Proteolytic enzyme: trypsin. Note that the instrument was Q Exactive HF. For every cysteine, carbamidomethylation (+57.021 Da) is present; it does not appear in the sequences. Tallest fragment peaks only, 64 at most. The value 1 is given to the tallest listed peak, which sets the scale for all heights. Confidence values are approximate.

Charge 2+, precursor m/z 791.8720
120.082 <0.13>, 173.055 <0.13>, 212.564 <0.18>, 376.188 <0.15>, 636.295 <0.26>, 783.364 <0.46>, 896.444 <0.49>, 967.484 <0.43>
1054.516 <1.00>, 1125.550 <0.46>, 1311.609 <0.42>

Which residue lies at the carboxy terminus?
Arginine, written R.

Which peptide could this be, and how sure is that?
DGVDAASALFSESTGR [0.99]

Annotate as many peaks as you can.
imm. F 120.08, b2 173.06, y6 636.30, y7 783.36, y8 896.44, y9 967.48, y10 1054.52, y11 1125.55, y13 1311.61

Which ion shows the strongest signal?
The ion observed at m/z 1054.516 is y10. It represents the last 10 residues (SALFSESTGR), charge 1+.

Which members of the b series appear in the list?
b2.

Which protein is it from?
Phosphoribosylformylglycinamidine synthase subunit PurL (purL, A0AAJ5VBL7, Microbacterium maritypicum), residues 690 to 705.